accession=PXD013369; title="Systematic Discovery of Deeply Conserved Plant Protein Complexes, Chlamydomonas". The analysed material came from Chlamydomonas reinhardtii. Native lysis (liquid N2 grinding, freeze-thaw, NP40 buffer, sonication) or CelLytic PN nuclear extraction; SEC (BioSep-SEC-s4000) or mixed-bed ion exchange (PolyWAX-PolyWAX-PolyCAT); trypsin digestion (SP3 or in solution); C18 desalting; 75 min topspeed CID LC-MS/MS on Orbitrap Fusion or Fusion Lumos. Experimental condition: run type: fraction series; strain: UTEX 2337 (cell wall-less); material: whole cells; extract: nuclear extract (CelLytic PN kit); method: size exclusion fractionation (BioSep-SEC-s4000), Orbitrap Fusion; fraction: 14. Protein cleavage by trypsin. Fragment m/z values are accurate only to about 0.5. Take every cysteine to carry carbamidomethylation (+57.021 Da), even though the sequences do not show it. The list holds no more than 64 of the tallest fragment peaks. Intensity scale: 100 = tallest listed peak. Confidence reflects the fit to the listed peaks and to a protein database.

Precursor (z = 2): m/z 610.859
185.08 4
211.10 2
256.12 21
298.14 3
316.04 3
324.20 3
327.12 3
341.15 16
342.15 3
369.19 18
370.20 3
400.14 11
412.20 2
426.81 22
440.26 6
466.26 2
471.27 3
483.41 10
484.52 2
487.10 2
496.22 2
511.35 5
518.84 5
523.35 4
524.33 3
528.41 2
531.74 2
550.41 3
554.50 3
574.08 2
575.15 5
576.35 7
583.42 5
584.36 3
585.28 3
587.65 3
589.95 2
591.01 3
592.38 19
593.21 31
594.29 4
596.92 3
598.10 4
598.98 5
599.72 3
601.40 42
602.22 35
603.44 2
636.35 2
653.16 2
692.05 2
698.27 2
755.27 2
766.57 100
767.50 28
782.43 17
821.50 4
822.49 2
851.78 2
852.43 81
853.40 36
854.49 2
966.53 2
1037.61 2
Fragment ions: 185.08 is b2; 256.12 is b3; 341.15 is a4; 369.19 is b4; 370.20 is b4 iso1; 400.14 is y3; 426.81 is y8²⁺; 466.26 is b5; 471.27 is y4; 483.41 is y9²⁺; 518.84 is y10²⁺; 523.35 is b6; 585.28 is y5; 601.40 is precursor-H2O²⁺; 636.35 is b7; 698.27 is y6; 821.50 is b9; 822.49 is b9 iso1; 852.43 is y8; 853.40 is y8 iso1
Plausible peptides:
1. LAALPGLNAPQR (prob. 99%)
PTMs: none
Elemental formula: C54H93N17O15
Share of listed intensity explained: 46%
Backbone bonds with an ion: 8 of 11
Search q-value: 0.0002
Residues whose order the peaks leave open: L1-A2, P10-R12